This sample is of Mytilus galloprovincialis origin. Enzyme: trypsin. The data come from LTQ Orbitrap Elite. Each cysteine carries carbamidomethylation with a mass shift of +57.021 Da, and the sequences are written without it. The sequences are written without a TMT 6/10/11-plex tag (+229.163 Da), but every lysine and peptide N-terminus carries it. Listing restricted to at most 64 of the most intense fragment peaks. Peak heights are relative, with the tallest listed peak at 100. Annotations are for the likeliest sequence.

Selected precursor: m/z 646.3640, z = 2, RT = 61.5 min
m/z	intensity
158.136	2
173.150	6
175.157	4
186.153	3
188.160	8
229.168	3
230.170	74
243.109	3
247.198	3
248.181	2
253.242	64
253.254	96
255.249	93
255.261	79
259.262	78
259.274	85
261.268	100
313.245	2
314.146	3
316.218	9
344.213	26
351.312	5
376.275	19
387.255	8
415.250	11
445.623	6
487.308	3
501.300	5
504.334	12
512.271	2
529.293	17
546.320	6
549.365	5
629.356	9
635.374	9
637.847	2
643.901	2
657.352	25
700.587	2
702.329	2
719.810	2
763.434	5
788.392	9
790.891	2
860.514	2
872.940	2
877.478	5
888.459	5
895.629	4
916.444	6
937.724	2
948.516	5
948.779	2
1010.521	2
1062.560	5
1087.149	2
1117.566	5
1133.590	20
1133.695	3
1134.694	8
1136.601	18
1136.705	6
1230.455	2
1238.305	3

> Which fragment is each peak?
230.170 -> whole tag, 344.213 -> b1, 657.352 -> b4, 376.275 -> y1, 529.293 -> b3, 504.334 -> y2, 415.250 -> b2, 629.356 -> a4, 635.374 -> y3, 316.218 -> a1, 788.392 -> b5, 387.255 -> a2, 916.444 -> b6, 888.459 -> a6, 877.478 -> y5, 763.434 -> y4, 501.300 -> a3, 948.516 -> y6, 487.308 -> y2-NH3, 512.271 -> b3-NH3, 637.847 -> parent-NH3^2

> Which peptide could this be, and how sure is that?
* NANQMQK, very strong, 99%

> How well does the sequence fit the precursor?
That is an error of +1.1 ppm, since the calculated m/z is 646.3633.

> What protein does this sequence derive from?
Butyryl-CoA dehydrogenase (MGAL_10B054638, A0A8B6CDB3), residues 103 to 109; it is shared, with other genes numbering 1.

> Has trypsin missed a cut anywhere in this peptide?
None.

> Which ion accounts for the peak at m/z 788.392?
The ion b5 accounts for m/z 788.392: the first 5 residues (NANQM), charge 1+.